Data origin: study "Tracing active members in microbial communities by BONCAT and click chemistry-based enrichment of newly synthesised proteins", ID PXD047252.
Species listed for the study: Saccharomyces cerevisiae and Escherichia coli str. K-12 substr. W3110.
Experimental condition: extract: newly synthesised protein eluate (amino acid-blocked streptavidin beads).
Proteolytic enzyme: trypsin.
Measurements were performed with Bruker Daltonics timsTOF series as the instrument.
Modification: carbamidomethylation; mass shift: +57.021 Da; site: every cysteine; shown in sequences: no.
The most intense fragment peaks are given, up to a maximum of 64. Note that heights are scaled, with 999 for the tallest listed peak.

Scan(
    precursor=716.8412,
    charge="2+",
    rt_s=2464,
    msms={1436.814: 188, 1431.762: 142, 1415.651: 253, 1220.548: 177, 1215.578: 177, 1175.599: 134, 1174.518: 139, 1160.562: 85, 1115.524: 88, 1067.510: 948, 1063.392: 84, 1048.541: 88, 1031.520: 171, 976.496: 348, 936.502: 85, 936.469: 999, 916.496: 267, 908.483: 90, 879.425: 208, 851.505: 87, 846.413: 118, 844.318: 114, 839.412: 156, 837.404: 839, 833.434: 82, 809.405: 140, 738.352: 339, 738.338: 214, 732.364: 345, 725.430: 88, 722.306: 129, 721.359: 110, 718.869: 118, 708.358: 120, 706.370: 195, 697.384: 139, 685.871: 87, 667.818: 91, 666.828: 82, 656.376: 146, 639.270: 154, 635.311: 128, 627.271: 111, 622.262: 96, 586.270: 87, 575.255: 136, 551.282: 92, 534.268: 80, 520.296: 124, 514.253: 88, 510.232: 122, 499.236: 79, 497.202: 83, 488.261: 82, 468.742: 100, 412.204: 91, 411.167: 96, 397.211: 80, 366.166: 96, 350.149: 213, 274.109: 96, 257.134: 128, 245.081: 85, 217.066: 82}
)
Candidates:
  VSDHALDVVMFAE (confidence 75%)
Neutral mass: 1431.668 Da
Peak identities:
  936.469 b9
  1067.510 b10
  837.404 b8
  976.496 y9-H2O
  738.338 b7
  350.149 int MFA
  510.232 b5
  468.742 b9^2+
  366.166 y3
  908.483 a9
  497.202 y4
  534.268 b10^2+